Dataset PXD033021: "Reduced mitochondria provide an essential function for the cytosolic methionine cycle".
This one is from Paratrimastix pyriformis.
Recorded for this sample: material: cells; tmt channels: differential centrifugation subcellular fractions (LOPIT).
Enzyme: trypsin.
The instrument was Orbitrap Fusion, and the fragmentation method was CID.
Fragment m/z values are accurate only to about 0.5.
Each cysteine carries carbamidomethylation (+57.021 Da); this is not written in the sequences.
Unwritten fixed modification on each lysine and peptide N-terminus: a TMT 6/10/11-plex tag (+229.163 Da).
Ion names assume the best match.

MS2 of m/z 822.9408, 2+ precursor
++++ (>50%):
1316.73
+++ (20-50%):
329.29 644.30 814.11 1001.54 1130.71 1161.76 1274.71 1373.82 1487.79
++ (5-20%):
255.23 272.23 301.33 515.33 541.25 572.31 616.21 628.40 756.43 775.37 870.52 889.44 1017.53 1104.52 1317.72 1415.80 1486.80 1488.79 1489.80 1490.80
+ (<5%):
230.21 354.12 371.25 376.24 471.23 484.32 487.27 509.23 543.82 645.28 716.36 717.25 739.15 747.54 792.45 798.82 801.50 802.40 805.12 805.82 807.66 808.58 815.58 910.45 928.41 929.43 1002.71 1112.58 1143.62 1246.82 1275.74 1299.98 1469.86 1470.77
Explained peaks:
272.23,y2 +PR
371.25,y3 +V
484.32,y4 +I
541.25,y5 +G
628.40,y6 +S
756.43,y7 +Q
870.52,y8 +N
1001.54,y9 +M
1130.71,y10 +E
1316.73,y11 +W
329.29,b1 +V
515.33,b2 +W
644.30,b3 +E
775.37,b4 +M
889.44,b5 +N
1017.53,b6 +Q
1104.52,b7 +S
1161.76,b8 +G
1274.71,b9 +I
1373.82,b10 +V
1470.77,b11 +P
255.23,y2-NH3
1112.58,y10-H2O
1143.62,b8-H2O
301.33,a1
487.27,a2
747.54,a4
814.11,parent-H2O++
645.28,b3 isotope
1002.71,y9 isotope
1275.74,b9 isotope
1317.72,y11 isotope
Plausible peptides: {"VWEMNQSGIVPR": "99%"}
Elemental formula: C70[13C]4H118N19[15N]O20S
Theoretical neutral mass: 1643.8657 Da
Error: +0.8 ppm
Backbone bonds with an ion: 11 of 11
Species: Paratrimastix pyriformis
Observed mass: 1643.867 Da
Stretches of unproven order: none